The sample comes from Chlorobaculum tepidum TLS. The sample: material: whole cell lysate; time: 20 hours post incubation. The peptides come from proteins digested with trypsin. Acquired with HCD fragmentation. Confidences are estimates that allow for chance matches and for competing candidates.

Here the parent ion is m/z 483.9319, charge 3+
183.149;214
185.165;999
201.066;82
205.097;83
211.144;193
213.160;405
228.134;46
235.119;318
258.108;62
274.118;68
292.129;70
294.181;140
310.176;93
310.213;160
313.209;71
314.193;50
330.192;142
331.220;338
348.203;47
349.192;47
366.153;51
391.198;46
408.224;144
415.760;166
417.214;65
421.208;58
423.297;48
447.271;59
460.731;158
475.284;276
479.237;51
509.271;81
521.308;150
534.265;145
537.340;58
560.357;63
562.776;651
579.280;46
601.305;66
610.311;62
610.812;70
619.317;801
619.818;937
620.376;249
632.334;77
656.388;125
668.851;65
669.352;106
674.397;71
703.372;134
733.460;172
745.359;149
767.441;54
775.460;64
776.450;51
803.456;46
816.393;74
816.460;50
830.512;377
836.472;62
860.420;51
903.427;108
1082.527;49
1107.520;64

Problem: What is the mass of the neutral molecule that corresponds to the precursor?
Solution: Subtract 1.00728 from the m/z and multiply the result by 3: 1448.774 Da.

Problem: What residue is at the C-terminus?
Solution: The residue is arginine (R).

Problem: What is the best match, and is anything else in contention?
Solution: LVIGFSAGSTADRR, confident

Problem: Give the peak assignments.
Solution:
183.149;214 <?>
185.165;999 <a2>
201.066;82 <?>
205.097;83 <int. GF>
211.144;193 <?>
213.160;405 <b2>
228.134;46 <?>
235.119;318 <?>
258.108;62 <?>
274.118;68 <int. GFS-H2O>
292.129;70 <int. GFS>
294.181;140 <?>
310.176;93 <?>
310.213;160 <?>
313.209;71 <y2-H2O>
314.193;50 <y2-NH3>
330.192;142 <?>
331.220;338 <y2>
348.203;47 <?>
349.192;47 <?>
366.153;51 <?>
391.198;46 <?>
408.224;144 <?>
415.760;166 <?>
417.214;65 <y8++>
421.208;58 <?>
423.297;48 <?>
447.271;59 <?>
460.731;158 <y9++>
475.284;276 <?>
479.237;51 <?>
509.271;81 <?>
521.308;150 <?>
534.265;145 <y10++>
537.340;58 <?>
560.357;63 <?>
562.776;651 <y11++>
579.280;46 <?>
601.305;66 <y5-NH3>
610.311;62 <y12-H2O++>
610.812;70 <y12-H2O++ isotope>
619.317;801 <y12++>
619.818;937 <y12++ isotope>
620.376;249 <?>
632.334;77 <?>
656.388;125 <?>
668.851;65 <y13++>
669.352;106 <?>
674.397;71 <?>
703.372;134 <?>
733.460;172 <?>
745.359;149 <y7-NH3>
767.441;54 <?>
775.460;64 <?>
776.450;51 <?>
803.456;46 <?>
816.393;74 <y8-NH3>
816.460;50 <?>
830.512;377 <?>
836.472;62 <?>
860.420;51 <?>
903.427;108 <y9-NH3>
1082.527;49 <?>
1107.520;64 <y11-NH3>